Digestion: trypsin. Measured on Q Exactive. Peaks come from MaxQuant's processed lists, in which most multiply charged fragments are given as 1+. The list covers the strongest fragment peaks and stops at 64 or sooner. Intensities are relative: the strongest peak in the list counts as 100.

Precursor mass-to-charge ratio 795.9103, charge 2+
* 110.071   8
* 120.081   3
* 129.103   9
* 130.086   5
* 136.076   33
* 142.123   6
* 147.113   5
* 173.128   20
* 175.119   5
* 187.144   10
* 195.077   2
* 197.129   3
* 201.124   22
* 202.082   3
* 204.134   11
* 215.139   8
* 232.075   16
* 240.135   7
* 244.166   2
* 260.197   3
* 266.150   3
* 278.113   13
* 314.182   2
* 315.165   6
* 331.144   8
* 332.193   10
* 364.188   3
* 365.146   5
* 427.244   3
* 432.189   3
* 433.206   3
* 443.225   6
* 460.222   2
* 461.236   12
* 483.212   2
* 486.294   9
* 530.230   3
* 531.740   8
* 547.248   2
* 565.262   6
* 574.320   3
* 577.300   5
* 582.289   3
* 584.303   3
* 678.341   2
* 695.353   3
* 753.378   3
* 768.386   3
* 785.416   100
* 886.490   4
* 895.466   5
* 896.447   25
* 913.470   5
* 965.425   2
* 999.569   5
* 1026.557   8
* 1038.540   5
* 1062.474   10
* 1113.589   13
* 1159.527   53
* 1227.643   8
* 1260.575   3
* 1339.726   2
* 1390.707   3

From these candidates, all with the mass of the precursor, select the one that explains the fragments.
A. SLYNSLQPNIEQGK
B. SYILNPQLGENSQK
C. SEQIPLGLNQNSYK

Pick A, SLYNSLQPNIEQGK.

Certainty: 0.99
Assignments: 785.416 y(7), 136.076 imm Y, 896.447 y(8)-NH3, 201.124 b(2), 173.128 a(2), 1113.589 y(10), 278.113 internal-YN, 461.236 y(4), 204.134 y(2), 332.193 y(3), 129.103 y(1)-H2O, 1026.557 y(9), 1227.643 y(11), 315.165 y(3)-NH3, 565.262 b(5), 443.225 y(4)-H2O, 130.086 y(1)-NH3, 913.470 y(8), 365.146 internal-YNS, 895.466 y(8)-H2O, 147.113 y(1), 202.082 internal-NS, 574.320 y(5), 582.289 internal-PNIEQ, 364.188 b(3), 768.386 y(7)-NH3, 1390.707 y(12), 314.182 y(3)-H2O, 678.341 b(6), 460.222 b(4)-H2O, 547.248 b(5)-H2O